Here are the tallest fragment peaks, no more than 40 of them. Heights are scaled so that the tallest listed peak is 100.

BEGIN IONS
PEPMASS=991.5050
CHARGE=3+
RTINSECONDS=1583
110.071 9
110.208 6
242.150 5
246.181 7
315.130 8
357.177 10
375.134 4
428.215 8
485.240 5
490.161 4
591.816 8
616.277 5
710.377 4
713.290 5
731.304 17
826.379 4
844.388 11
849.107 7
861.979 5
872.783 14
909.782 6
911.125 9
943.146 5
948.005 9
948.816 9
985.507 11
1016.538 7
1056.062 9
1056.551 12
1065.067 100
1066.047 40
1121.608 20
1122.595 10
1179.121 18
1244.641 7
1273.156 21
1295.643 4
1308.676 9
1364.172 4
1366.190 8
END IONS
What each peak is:
* 246.18 = y2
* 591.82 = y10++
* 861.98 = y15++
* 948.01 = y17++
* 1016.54 = y18++
* 1065.07 = y19++
* 1121.61 = y20++
* 1179.12 = y21++
* 1244.64 = y22++
* 1273.16 = y23++
* 1308.68 = y24++
* 1366.19 = y25++
* 911.13 = y25+++
* 948.82 = y26+++
* 242.15 = b3
* 357.18 = b4
* 428.22 = b5
* 485.24 = b6
* 616.28 = b7
* 731.30 = b8
* 844.39 = b9
* 1295.64 = b25++
* 1364.17 = b26++
* 1056.06 = y19-H2O++
* 1056.55 = y19-NH3++
* 713.29 = b8-H2O
* 826.38 = b9-H2O
* 985.51 = p-H2O+++
* 375.13 = internal DAGM
* 110.07 = imm H
Hits:
1) GALDAGMDIPHGDKIIADEERLNGTHVK - strong, 90%
Chemical formula: C126H206N38O43S | Theoretical neutral mass: 2971.4822 Da | Mass error: +3.7 ppm | Intensity explained: 77% | Bonds covered: 14 of 27 | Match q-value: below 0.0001 | Protein match: Large ribosomal subunit protein uL18 (rpl18, Q6LXD4) | Protein positions: 122-149 | Organism: Methanococcus maripaludis | Stretches of unproven order: G1-A2, G12-D13, K14-D18, E19-T25, V27-K28

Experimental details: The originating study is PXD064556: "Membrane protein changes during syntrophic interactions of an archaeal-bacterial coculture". Organisms in this study: Nitratidesulfovibrio vulgaris str. Hildenborough and Methanococcus maripaludis S2. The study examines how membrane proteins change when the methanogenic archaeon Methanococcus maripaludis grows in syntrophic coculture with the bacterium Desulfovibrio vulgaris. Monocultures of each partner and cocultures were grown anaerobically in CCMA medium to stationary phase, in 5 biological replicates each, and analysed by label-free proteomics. Sample details: treatment: monoculture; material: whole cells; medium: CCMA medium, anaerobic, 37 °C; time: stationary phase. The digest was prepared with trypsin. Mass spectrometer: Orbitrap Exploris 480. Fragmentation method: HCD.